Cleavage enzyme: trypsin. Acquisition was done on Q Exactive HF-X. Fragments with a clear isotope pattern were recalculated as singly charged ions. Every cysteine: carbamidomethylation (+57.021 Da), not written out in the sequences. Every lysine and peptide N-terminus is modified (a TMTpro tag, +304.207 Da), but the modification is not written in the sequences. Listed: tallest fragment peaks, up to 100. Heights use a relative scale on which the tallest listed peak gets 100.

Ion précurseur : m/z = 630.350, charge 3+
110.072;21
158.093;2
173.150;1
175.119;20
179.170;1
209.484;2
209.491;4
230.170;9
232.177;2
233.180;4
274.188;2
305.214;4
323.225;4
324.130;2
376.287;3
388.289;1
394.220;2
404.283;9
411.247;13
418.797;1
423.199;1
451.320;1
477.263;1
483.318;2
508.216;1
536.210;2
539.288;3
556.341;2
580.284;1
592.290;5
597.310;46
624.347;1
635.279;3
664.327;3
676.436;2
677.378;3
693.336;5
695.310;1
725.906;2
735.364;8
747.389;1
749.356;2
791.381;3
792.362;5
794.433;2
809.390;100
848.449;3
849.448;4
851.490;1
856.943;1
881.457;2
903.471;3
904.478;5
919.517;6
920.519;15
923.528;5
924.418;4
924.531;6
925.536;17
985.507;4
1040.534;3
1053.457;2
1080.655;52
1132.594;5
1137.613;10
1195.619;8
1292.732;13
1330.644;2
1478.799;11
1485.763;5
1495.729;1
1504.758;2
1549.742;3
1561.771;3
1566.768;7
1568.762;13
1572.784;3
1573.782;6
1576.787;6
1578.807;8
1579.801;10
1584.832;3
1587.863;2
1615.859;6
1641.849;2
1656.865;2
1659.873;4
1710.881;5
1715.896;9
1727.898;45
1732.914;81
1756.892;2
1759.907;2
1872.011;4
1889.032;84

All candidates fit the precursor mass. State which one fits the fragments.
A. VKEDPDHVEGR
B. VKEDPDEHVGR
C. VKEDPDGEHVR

C, which is VKEDPDGEHVR.

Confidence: 99%
Ion assignments: y7 809.390, prec 1889.032, b4 1080.655, y5 597.310, imm(H) 110.072, y1 175.119, b6 1292.732, y3 411.247, b8 1478.799, b1 404.283, b9 1615.859, y7-NH3 792.362, y10 1485.763, y8 924.418, whole tag 305.214, b10-NH3++ 849.448, internal PDGEHV 635.279, a1 376.287, y7-H2O 791.381, internal KED 677.378, b3++ 483.318, internal PDGEH 536.210, y9 1053.457, y2 274.188, y3-NH3 394.220, a9 1587.863, y1-NH3 158.093, internal GEH 324.130, y5-NH3 580.284, prec-H2O+++ 624.347, y6-NH3 695.310, b2++ 418.797, internal GEHV 423.199